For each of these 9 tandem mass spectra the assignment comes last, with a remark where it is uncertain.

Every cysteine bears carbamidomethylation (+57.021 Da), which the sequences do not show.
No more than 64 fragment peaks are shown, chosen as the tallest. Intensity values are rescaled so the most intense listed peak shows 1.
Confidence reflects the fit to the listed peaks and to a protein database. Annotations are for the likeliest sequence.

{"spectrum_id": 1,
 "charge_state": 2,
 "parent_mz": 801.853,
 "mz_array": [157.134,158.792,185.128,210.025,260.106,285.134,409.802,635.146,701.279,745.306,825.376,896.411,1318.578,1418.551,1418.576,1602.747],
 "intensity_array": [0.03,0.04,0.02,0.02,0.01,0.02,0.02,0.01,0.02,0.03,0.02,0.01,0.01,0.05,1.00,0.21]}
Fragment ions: 157.134 [a2]; 185.128 [b2]; 701.279 [y11-NH3++]; 745.306 [y12++]; 1418.576 [y11]
Putative peptide: IASDCFRFQDWAS (confidence 0.60)

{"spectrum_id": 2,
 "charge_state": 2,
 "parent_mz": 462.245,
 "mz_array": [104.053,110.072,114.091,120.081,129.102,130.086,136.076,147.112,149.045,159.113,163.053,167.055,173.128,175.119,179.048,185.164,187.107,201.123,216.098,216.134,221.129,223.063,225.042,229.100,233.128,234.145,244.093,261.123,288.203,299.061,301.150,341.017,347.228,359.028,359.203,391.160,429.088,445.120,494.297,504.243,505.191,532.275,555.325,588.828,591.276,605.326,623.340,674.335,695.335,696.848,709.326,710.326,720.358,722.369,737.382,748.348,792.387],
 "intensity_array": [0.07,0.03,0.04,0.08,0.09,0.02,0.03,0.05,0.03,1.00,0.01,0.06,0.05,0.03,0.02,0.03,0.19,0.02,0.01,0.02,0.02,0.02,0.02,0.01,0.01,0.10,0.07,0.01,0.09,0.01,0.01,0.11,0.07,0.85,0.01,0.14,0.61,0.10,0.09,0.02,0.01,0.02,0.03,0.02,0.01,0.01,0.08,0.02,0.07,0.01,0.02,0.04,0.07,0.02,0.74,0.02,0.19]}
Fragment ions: 120.081 [immonium F]; 129.102 [y1-H2O]; 130.086 [y1-NH3]; 147.112 [y1]; 159.113 [a2]; 173.128 [internal LS-CO]; 187.107 [b2]; 201.123 [internal LS]; 216.098 [internal NE-CO]; 216.134 [y2-H2O]; 234.145 [y2]; 244.093 [internal NE]; 301.150 [b3]; 347.228 [y3]; 391.160 [internal NEF]; 494.297 [y4]; 504.243 [internal NEFL]; 605.326 [y5-H2O]; 623.340 [y5]; 720.358 [y6-NH3]; 737.382 [y6]
Putative peptide: SVNEFLSK (confidence 0.99)
PTMs: none; Chemical formula: C41H66N10O14; Explained intensity: 52%

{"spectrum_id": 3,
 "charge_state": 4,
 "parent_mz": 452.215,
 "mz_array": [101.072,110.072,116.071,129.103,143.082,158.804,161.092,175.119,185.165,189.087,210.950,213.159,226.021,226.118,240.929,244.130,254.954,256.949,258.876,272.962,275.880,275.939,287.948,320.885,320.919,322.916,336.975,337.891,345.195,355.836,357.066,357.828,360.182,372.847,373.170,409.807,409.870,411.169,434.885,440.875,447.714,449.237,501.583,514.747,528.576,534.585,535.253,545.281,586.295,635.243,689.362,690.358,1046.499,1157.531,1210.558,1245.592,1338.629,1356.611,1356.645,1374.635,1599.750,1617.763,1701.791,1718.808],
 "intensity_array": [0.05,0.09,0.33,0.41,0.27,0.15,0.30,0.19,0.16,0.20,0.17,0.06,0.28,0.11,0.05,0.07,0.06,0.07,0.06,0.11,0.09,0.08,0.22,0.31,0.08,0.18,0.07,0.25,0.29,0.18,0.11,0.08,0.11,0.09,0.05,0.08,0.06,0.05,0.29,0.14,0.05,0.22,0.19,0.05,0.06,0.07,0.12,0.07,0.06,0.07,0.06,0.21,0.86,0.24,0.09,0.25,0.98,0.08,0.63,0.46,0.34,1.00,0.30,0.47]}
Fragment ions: 101.072 [immonium Q]; 110.072 [immonium H]; 161.092 [a2]; 175.119 [y1]; 189.087 [b2]; 244.130 [internal DK]; 373.170 [internal DKE]; 447.714 [parent-H2O++++]; 449.237 [y3]; 501.583 [y12+++]; 586.295 [y4]; 1046.499 [y8]; 1157.531 [y9-NH3]; 1245.592 [y10]; 1374.635 [y11]; 1599.750 [y13-H2O]; 1617.763 [y13]; 1701.791 [y14-NH3]; 1718.808 [y14]
Putative peptide: STDKEAQGQQFHHHR (confidence 0.99)
PTMs: none; Chemical formula: C75H112N28O25; Explained intensity: 42%

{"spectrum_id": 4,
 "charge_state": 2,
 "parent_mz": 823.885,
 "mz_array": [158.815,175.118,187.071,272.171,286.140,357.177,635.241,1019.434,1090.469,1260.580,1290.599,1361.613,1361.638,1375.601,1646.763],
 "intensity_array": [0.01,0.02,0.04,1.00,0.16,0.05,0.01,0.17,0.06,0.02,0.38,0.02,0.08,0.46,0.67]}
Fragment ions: 175.118 [y1]; 187.071 [b2]; 272.171 [y2]; 286.140 [b3]; 357.177 [b4]; 1260.580 [b12]; 1290.599 [y11]; 1361.638 [y12]; 1375.601 [b13]; 1646.763 [parent]
Putative peptide: DAVAPGEYKAEEDPR (confidence 0.90)
PTMs: none; Chemical formula: C70H107N19O27; Explained intensity: 91%

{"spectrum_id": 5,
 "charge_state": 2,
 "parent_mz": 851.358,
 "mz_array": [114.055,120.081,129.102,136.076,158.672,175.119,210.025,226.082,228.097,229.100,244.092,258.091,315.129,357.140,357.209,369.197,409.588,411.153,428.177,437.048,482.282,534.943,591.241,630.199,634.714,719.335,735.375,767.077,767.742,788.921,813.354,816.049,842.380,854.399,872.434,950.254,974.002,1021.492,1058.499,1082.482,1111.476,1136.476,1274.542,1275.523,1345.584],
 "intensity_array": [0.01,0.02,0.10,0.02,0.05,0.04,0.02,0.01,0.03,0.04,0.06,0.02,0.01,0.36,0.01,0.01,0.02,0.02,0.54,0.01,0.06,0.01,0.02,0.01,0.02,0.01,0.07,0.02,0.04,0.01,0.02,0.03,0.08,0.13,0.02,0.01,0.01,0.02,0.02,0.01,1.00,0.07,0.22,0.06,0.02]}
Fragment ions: 114.055 [b1]; 136.076 [immonium Y]; 175.119 [y1]; 226.082 [internal NE-H2O]; 228.097 [b2]; 244.092 [internal NE]; 258.091 [internal PC]; 315.129 [internal NEA]; 357.140 [b3]; 369.197 [y3]; 411.153 [b4-NH3]; 428.177 [b4]; 482.282 [y4]; 591.241 [b5]; 630.199 [internal PCPCD]; 854.399 [y7]; 1111.476 [y9]; 1274.542 [y10]; 1345.584 [y11]
Putative peptide: [+42.0106]-ANEAYPCPCDIGHR (confidence 0.99)
PTMs: acetylation on the N-terminus; Chemical formula: C70H104N22O24S2; Explained intensity: 76%

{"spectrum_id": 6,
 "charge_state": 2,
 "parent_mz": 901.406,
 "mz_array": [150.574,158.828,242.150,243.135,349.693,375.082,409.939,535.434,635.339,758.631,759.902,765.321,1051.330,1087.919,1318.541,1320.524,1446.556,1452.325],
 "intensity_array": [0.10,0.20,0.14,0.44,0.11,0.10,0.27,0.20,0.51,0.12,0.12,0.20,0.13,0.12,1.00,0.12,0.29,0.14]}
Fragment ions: 243.135 [b2]; 765.321 [y6]; 1318.541 [y11]
Putative peptide: ELIQGGEYFSDEQMR (confidence 0.60)

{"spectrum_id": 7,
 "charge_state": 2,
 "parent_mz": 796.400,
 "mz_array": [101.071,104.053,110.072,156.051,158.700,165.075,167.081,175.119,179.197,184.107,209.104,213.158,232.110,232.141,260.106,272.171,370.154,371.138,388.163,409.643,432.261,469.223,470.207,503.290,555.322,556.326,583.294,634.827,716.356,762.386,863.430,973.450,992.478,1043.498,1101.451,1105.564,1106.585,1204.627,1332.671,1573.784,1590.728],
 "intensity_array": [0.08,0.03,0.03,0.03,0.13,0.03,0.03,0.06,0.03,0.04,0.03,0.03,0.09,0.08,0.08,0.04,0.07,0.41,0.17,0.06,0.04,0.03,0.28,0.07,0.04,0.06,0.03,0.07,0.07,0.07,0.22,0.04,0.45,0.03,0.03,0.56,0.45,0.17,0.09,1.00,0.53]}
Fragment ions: 101.071 [a1]; 104.053 [immonium M]; 175.119 [y1]; 213.158 [internal VL]; 232.110 [a2]; 232.141 [y2]; 260.106 [b2]; 370.154 [b3-H2O]; 371.138 [b3-NH3]; 388.163 [b3]; 432.261 [y4]; 469.223 [b4-H2O]; 470.207 [b4-NH3]; 503.290 [y5]; 583.294 [b5-NH3]; 762.386 [y7]; 863.430 [y8]; 992.478 [y9]; 1105.564 [y10]; 1204.627 [y11]; 1332.671 [y12]
Putative peptide: QMQVLETCVATVGR (confidence 0.99)
PTMs: only the fixed ones; Chemical formula: C65H114N20O22S2; Explained intensity: 53%

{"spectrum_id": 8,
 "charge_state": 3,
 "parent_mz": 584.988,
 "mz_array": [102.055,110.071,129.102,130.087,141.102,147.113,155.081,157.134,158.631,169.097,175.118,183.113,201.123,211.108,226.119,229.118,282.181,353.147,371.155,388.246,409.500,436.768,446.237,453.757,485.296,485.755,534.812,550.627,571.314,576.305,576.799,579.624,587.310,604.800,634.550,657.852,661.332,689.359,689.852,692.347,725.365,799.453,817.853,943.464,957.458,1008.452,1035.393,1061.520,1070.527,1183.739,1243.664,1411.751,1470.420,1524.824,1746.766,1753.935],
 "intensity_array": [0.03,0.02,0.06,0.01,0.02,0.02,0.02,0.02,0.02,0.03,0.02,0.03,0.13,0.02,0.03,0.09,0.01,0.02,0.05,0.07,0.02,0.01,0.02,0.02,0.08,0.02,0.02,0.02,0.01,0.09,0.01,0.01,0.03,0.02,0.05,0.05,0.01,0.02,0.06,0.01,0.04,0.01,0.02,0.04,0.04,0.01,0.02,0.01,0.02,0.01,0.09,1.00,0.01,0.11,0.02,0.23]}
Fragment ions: 102.055 [a1]; 129.102 [y1-H2O]; 130.087 [y1-NH3]; 141.102 [internal PA-CO]; 147.113 [y1]; 169.097 [internal PA]; 201.123 [a2]; 211.108 [b2-H2O]; 229.118 [b2]; 282.181 [internal LPA]; 657.852 [y11++]; 1243.664 [y10]; 1411.751 [y12]; 1524.824 [y13]
Putative peptide: EVLPALENNKEQIQK (confidence 0.90)
PTMs: none; Chemical formula: C76H129N21O26; Explained intensity: 56%

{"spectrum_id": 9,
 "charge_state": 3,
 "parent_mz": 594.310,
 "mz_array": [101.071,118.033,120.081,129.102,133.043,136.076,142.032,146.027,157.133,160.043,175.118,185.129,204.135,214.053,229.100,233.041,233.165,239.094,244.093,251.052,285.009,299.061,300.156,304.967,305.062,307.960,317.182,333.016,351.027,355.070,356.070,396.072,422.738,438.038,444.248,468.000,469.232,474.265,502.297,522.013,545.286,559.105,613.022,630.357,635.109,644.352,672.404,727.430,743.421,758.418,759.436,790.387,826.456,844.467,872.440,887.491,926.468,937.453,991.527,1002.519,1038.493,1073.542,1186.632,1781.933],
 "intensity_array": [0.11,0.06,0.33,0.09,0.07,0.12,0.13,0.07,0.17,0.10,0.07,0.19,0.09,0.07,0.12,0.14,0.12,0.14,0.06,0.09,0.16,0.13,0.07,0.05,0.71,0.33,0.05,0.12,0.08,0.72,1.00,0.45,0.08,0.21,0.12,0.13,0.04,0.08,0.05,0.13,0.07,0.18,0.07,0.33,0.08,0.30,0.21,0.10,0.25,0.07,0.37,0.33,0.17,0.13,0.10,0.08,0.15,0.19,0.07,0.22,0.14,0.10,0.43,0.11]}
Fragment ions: 101.071 [a1]; 120.081 [immonium F]; 129.102 [y1-H2O]; 133.043 [immonium C(cam)]; 136.076 [immonium Y]; 204.135 [y2]; 422.738 [b7++]; 469.232 [y9++]; 474.265 [y5]; 545.286 [b4]; 630.357 [y7]; 644.352 [b5]; 743.421 [b6]; 790.387 [y8]; 826.456 [b7-H2O]; 844.467 [b7]; 937.453 [y9]; 991.527 [b8]; 1038.493 [y10]
Putative peptide: QRPYVVTFCGVNGVGK (confidence 0.99)
PTMs: only the fixed ones; Chemical formula: C79H125N23O22S; Explained intensity: 26%

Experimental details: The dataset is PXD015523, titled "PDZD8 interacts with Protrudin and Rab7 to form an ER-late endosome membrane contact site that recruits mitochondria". Sample origin: Homo sapiens. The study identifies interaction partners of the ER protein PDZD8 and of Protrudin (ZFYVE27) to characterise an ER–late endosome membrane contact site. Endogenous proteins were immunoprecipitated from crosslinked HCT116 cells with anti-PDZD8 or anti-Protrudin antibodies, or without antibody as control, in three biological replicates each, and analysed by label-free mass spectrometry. The digest was prepared with trypsin. The spectra were recorded on Q Exactive Plus. Note that fragments of known charge are reported as if singly charged.